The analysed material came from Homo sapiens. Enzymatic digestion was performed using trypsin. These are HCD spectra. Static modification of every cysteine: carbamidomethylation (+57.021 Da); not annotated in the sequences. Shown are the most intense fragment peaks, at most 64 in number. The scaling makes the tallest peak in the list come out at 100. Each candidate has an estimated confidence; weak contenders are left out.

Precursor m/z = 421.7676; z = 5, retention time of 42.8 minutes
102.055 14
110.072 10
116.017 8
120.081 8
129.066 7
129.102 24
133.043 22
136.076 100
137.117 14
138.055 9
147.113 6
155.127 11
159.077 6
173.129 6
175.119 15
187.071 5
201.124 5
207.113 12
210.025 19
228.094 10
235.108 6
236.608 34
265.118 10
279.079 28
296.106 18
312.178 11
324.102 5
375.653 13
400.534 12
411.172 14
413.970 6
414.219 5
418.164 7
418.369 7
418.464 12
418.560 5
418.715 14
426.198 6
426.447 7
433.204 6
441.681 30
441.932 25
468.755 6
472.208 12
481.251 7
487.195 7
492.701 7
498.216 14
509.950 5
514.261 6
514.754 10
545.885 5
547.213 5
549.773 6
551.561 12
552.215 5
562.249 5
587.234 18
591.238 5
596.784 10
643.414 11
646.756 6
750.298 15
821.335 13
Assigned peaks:
m/z 102.055: imm. E
m/z 110.072: imm. H
m/z 133.043: a(1)
m/z 136.076: imm. Y
m/z 159.077: internal GE-CO
m/z 175.119: y(1)
m/z 187.071: internal GE
m/z 207.113: internal YA-CO
m/z 228.094: y(3)-NH3^2
m/z 235.108: internal YA
m/z 236.608: y(3)^2
m/z 296.106: a(2)
m/z 312.178: y(2)
m/z 324.102: b(2)
m/z 375.653: y(5)^2
m/z 411.172: y(6)^2
m/z 418.164: precursor-H2O^5
m/z 418.369: precursor-H2O^5 M+1
m/z 472.208: y(3)
m/z 492.701: y(7)^2
m/z 498.216: y(12)^3
m/z 551.561: y(13)^3
m/z 587.234: y(4)
m/z 750.298: y(5)
m/z 821.335: y(6)
Ranked matches:
1. CYECGEKGHYAYDCHR (0.99)
Matched intensity: 51%
Protein: Serine/arginine-rich splicing factor 7 (SRSF7, Q16629)
Organism: Homo sapiens
Observed mass: 2103.802 Da